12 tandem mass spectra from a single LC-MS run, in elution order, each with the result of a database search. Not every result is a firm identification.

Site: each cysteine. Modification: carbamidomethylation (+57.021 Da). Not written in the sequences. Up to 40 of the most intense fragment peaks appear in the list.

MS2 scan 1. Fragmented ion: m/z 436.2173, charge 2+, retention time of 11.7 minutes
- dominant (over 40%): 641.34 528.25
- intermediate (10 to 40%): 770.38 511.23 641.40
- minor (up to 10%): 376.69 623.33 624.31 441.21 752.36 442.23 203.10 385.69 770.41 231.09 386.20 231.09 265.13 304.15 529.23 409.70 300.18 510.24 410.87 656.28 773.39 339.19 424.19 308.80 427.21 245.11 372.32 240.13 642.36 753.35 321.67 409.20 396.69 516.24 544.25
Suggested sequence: TELSHER (tentative); else TEISHER (tentative)
Observed mass: 870.420 Da
Peaks accounted for, assuming the first:
203.10,a(2)
231.09,b(2)
304.15,y(2)
376.69,y(6)-H2O++
385.69,y(6)++
424.19,y(3)-NH3
427.21,precursor-H2O++
441.21,y(3)
510.24,y(4)-H2O
511.23,y(4)-NH3
528.25,y(4)
623.33,y(5)-H2O
624.31,y(5)-NH3
641.34,y(5)
752.36,y(6)-H2O
753.35,y(6)-NH3
770.38,y(6)

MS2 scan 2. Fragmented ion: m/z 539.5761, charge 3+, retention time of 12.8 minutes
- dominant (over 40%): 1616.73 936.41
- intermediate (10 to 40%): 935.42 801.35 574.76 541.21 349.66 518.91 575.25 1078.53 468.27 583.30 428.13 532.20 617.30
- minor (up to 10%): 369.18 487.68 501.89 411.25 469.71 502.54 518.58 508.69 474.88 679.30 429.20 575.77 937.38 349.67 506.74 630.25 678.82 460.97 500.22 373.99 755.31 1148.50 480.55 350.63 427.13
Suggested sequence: IM(ox)AHPDTHDDGHVR (fair)
Observed mass: 1615.706 Da
Peaks accounted for:
349.66,y(6)++
411.25,y(3)
468.27,y(4)
574.76,y(10)++
583.30,y(5)
617.30,b(6)-CH4SO
936.41,y(8)
1148.50,y(10)
1616.73,precursor

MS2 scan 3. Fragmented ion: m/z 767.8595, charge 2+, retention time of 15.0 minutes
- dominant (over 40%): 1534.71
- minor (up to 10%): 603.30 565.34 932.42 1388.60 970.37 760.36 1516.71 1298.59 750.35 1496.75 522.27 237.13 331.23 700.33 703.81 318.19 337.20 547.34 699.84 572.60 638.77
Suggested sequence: HVVDATHGDPHALK with a potassium ion in place of a proton (+37.956 Da) (unlocalised) (tentative)
Observed mass: 1533.704 Da
Peaks accounted for:
237.13,b(2)
318.19,b(3)-H2O
331.23,y(3)
522.27,b(5)
565.34,y(5)
760.36,b(7)
970.37,b(9)
1298.59,y(12)
1388.60,b(13)
1534.71,precursor

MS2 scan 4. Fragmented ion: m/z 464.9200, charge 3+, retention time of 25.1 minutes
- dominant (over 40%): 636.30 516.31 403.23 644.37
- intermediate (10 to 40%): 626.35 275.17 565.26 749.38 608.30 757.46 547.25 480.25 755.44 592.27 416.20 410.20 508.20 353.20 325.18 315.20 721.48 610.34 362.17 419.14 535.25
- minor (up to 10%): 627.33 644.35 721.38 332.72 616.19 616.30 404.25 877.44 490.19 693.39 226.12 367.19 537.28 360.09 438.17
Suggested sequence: KDGYTALQLGAGAK (good)
Organism: Caulobacter vibrioides
Observed mass: 1391.738 Da
Termini: one end was not made by the enzyme
Order not fixed by the main ion series: K1-T5, G10-A11, G12-K14
Peaks accounted for:
226.12,b(2)-H2O
275.17,y(3)
403.23,y(5)
516.31,y(6)
547.25,b(5)-H2O
565.26,b(5)
608.30,a(6)
636.30,b(6)
644.37,y(7)
721.38,a(7)
749.38,b(7)
757.46,y(8)
877.44,b(8)

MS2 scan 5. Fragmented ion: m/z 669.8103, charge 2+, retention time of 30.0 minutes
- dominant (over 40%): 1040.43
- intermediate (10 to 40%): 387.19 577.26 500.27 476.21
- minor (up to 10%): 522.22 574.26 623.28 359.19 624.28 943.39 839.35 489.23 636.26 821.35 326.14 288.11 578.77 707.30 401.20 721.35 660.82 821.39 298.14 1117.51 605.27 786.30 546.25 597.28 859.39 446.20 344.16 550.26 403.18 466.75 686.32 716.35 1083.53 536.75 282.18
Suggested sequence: VTDAIDTFGGGTAN (good)
Organism: Caulobacter vibrioides
Observed mass: 1337.606 Da
Termini: one end was not made by the enzyme
Order not fixed by the main ion series: V1-A4, D6-T7, G9-N14
Peaks accounted for:
298.14,b(3)-H2O
344.16,y(4)-H2O
359.19,a(4)
387.19,b(4)
401.20,TDAI internal
476.21,y(6)
500.27,b(5)
597.28,b(6)-H2O
605.27,y(7)-H2O
623.28,y(7)
707.30,y(8)-NH3
716.35,b(7)
839.35,y(9)
1117.51,b(12)-H2O

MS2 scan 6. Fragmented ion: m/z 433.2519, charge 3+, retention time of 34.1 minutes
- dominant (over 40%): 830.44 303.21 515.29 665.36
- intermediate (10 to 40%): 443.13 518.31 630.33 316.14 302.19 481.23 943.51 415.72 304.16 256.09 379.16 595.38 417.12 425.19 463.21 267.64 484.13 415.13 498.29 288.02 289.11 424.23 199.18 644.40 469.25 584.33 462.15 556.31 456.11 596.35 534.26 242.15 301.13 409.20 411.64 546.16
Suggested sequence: LQLISIDPDKR (firm)
Organism: Caulobacter vibrioides
Observed mass: 1296.734 Da
Termini: one end was not made by the enzyme
Order not fixed by the main ion series: L1-Q2, S5-I6, P8-D9, K10-R11
Peaks accounted for:
242.15,b(2)
303.21,y(2)
415.72,y(7)++
515.29,y(4)
584.33,y(10)-NH3++
630.33,y(5)
830.44,y(7)
943.51,y(8)

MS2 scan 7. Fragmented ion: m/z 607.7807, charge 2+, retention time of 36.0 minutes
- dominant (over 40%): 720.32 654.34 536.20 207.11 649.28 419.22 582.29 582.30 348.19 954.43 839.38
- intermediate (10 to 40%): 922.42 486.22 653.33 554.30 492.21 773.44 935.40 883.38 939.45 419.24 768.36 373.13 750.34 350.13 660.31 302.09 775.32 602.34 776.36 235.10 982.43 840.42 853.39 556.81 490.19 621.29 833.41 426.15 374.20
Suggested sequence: AYLAYADADIE (firm)
Organism: Caulobacter vibrioides
Observed mass: 1213.547 Da
Termini: one end was not made by the enzyme
Order not fixed by the main ion series: A1-Y2, I10-E11
Peaks accounted for:
207.11,a(2)
235.10,b(2)
348.19,b(3)
350.13,YAD internal
373.13,ADAD internal
419.22,b(4)
554.30,a(5)
582.29,b(5)
653.33,b(6)
750.34,b(7)-H2O
768.36,b(7)
839.38,b(8)
954.43,b(9)

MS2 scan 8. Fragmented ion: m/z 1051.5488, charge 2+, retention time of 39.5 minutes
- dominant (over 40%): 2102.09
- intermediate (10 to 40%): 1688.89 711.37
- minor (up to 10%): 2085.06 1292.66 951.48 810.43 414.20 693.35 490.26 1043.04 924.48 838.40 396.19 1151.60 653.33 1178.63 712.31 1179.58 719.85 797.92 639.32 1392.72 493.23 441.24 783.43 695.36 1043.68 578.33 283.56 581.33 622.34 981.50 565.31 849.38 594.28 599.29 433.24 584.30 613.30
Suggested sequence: AGGLDPTVVNGGIINAYGTNAK (good)
Organism: Caulobacter vibrioides
Observed mass: 2101.083 Da
Termini: one end was not made by the enzyme
Order not fixed by the main ion series: A1-D5, P6-V8, G12-I13, N15-A16, T19-K22
Peaks accounted for:
396.19,b(5)-H2O
414.20,b(5)
433.24,y(4)
490.26,y(5)
493.23,b(6)-H2O
594.28,b(7)-H2O
653.33,y(6)
693.35,b(8)-H2O
711.37,b(8)
810.43,b(9)
838.40,y(8)
924.48,b(10)
951.48,y(9)
981.50,b(11)
1043.04,precursor-NH3++
1151.60,b(13)
1178.63,y(12)
1292.66,y(13)
1688.89,y(17)
2102.09,precursor

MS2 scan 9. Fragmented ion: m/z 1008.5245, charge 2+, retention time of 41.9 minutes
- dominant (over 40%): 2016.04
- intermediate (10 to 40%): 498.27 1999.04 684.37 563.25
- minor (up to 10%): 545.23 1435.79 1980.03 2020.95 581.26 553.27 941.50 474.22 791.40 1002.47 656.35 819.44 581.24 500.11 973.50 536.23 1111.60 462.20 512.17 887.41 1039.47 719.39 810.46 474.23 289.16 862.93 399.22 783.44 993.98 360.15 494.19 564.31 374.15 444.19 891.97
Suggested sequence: AYGSTTPLNAVASVSVPEPR (good)
Organism: Caulobacter vibrioides
Observed mass: 2015.034 Da
Termini: one end was not made by the enzyme
Order not fixed by the main ion series: A1-S4, P7-L8, A10-V11, A12-S13, S15-V16, P17-R20
Peaks accounted for:
462.20,b(5)-H2O
498.27,y(4)
563.25,b(6)-H2O
581.26,b(6)
684.37,y(6)
783.44,y(7)
791.40,b(8)
810.46,y(16)-H2O++
819.44,y(16)++
887.41,b(9)-H2O
941.50,y(9)
1111.60,y(11)
1435.79,y(14)
2016.04,precursor

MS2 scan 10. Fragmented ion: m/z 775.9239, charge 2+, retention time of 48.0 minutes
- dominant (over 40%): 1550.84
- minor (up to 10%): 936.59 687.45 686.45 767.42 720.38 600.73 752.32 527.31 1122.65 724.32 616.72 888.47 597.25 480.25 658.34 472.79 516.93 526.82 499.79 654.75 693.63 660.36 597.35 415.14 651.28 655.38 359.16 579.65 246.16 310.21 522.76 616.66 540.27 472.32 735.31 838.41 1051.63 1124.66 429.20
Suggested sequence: LQ(deam)DAADHLLTIIAR (good)
Organism: Caulobacter vibrioides
Observed mass: 1549.833 Da
Order not fixed by the main ion series: L1-D3, L9-T10, A13-R14
Peaks accounted for:
246.16,y(2)
429.20,b(4)
472.32,y(4)
540.27,b(10)++
597.25,b(6)-H2O
597.35,y(11)++
686.45,y(6)
724.32,a(7)
735.31,b(7)-NH3
752.32,b(7)
767.42,precursor-NH3++
936.59,y(8)
1051.63,y(9)
1122.65,y(10)
1550.84,precursor

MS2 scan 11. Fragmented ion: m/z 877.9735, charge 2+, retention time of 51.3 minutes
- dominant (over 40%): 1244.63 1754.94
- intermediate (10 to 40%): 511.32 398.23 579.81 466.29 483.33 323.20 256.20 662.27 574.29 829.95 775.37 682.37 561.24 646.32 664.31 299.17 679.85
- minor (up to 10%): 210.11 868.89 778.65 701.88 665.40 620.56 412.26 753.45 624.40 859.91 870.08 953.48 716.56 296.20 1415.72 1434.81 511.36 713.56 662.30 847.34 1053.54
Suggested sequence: QVIGLPSTAILTGGGSFH (good)
Organism: Caulobacter vibrioides
Observed mass: 1753.932 Da
Termini: one end was not made by the enzyme
Order not fixed by the main ion series: Q1-G4, S7-I10, L11-T12, G13-H18
Peaks accounted for:
398.23,b(4)
483.33,a(5)
511.32,b(5)
561.24,y(6)
574.29,y(12)++
775.37,y(8)
1244.63,y(13)
1434.81,b(16)-H2O
1754.94,precursor

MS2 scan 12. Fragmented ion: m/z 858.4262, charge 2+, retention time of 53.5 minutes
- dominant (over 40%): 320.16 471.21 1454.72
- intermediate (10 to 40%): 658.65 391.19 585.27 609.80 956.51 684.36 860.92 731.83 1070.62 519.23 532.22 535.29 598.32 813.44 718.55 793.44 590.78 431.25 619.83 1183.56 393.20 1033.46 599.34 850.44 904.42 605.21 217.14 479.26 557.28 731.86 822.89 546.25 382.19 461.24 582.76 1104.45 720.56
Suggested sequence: AGQVTLNGAGPDLMAPFG (tentative)
Observed mass: 1714.838 Da
Peaks accounted for:
320.16,y(3)
391.19,y(4)
684.36,b(7)
904.42,y(9)

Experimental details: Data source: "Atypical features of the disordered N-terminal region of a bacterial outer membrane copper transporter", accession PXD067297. The sample is from Caulobacter vibrioides NA1000. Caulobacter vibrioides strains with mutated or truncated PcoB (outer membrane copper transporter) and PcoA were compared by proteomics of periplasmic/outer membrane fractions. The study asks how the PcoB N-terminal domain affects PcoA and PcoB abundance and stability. Enzyme used for proteolysis: trypsin. Tandem mass spectra were obtained on timsTOF Pro.